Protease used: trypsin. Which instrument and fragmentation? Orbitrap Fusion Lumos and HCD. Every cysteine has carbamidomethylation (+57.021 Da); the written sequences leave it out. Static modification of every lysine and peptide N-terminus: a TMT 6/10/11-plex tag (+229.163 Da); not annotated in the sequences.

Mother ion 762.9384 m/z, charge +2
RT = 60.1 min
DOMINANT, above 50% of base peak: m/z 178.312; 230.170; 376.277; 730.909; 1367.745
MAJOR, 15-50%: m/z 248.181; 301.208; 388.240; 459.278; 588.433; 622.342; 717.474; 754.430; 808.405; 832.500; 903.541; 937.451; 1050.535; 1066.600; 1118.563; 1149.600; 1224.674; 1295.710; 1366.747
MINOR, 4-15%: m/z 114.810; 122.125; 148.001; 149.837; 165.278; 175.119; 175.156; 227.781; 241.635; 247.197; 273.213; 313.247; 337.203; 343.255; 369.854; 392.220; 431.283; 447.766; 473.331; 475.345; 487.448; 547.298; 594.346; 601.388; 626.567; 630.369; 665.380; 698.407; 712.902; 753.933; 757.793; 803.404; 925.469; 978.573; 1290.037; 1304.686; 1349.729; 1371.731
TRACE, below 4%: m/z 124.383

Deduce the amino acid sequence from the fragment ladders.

Precursor m/z 762.9384, charge 2+, neutral mass 1523.862 Da.

y series | from C-terminus | start H2O + H+ (19.018):
y1 376.277: +357.259 = K(+229.16)
y2 475.345: +99.068 = V
y3 588.433: +113.088 = L/I
y4 717.474: +129.041 = E
y5 832.500: +115.026 = D
y6 903.541: +71.041 = A
y7 1066.600: +163.059 = Y
y9 1224.674: +158.074 = a gap that could be A + S, or G + T
Remaining mass between the last y ion and MH+: 300.20 = A with the terminal +229.16

Stepping through the b ions from the N-terminus, beginning from a proton (1.007):
b1 301.208: +300.201 = A with the terminal +229.16
b2 388.240: +87.032 = S
b3 459.278: +71.038 = A
b4 622.342: +163.064 = Y
b? 808.405: +186.063 = a gap that could be W, or A + D, or E + G
b? 937.451: +129.046 = E
b? 1050.535: +113.084 = L/I
b? 1149.600: +99.065 = V
Step from the last b ion to MH+ less water: 357.26 = K(+229.16)

Result: ASAYADELVK, 1523.860 Da (calculated). These steps cannot tell L from I.

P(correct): 99%
Fragment assignments: 230.170 (tag ion); 273.213 (a1); 301.208 (b1); 376.277 (y1); 388.240 (b2); 431.283 (a3); 459.278 (b3); 475.345 (y2); 588.433 (y3); 594.346 (a4); 622.342 (b4); 717.474 (y4); 753.933 (parent-18(2+)); 754.430 (parent-17(2+)); 808.405 (b6); 832.500 (y5); 903.541 (y6); 937.451 (b7); 1050.535 (b8); 1066.600 (y7); 1149.600 (b9); 1224.674 (y9)